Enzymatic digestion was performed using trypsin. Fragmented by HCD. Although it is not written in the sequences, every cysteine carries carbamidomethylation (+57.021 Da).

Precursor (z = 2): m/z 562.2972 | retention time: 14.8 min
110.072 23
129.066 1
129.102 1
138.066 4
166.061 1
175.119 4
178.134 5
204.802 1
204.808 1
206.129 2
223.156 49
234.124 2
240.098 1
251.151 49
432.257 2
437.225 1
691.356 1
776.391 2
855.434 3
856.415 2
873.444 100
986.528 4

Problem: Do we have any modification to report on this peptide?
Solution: No, there is none to report.

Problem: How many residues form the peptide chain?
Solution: Its length is 10 residues.

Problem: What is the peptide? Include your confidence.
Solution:
  HLPSQESGIR - confident, 99%

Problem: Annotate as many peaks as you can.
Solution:
- 110.072: imm H
- 175.119: y1
- 223.156: a2
- 251.151: b2
- 432.257: y4
- 437.225: y8 2+
- 776.391: y7
- 855.434: y8-H2O
- 856.415: y8-NH3
- 873.444: y8
- 986.528: y9

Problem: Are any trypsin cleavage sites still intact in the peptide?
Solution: It has none.

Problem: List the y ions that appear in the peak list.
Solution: y1, y4, y7, y8 and y9.

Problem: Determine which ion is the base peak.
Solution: The ion y8 accounts for m/z 873.444: the last 8 residues (PSQESGIR), charge 1+.

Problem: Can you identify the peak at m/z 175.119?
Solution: Peak m/z 175.119 -> y1: the last residue (R), charge 1+.